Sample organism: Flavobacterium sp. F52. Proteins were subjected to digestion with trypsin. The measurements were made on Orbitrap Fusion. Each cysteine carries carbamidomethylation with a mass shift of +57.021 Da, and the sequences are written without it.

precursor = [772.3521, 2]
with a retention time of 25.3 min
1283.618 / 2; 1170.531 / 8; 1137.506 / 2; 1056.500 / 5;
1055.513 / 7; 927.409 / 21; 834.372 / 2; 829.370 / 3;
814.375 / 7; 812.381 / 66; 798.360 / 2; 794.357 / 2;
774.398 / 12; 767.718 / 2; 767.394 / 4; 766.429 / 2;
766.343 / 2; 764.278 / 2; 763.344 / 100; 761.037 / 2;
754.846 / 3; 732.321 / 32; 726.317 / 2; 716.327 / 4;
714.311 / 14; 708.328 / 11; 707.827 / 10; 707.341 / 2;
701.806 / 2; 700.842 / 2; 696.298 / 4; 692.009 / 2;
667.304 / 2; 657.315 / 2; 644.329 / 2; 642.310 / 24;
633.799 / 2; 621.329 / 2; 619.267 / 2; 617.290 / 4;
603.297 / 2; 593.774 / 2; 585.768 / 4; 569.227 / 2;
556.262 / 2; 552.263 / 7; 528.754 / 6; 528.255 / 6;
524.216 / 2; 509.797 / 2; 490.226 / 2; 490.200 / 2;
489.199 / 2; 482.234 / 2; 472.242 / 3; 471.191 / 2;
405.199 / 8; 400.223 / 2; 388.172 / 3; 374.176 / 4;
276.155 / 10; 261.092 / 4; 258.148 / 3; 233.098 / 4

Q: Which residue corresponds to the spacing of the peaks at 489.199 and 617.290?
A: For a gap of 128.091, the match is lysine (K), with residue mass 128.095.

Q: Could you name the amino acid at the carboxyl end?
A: Residue: lysine (K).

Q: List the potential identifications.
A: EMLDKDPYFEEK
Match confidence: confident

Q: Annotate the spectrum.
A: 763.344 p-18^2, 812.381 y6, 732.321 b6, 642.310 y10^2, 927.409 y7, 714.311 b6-18, 708.328 y11^2 M+1, 707.827 y11^2, 276.155 y2, 405.199 y3, 1170.531 y9, 552.263 y4, 1055.513 y8, 528.754 y8^2 M+1, 528.255 y8^2, 585.768 y9^2, 261.092 b2, 617.290 b5, 374.176 b3, 233.098 a2, 472.242 int. LDKD, 388.172 y3-17, 829.370 b7, 258.148 y2-18, 794.357 y6-18, 633.799 y10-17^2, 569.227 int. YFEE, 1283.618 y10, 471.191 b4-18, 489.199 b4

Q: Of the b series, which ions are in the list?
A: b2, b3, b4, b5, b6 and b7.

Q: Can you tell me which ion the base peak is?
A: Peak m/z 763.344 -> p-18^2: the whole peptide after loss of water.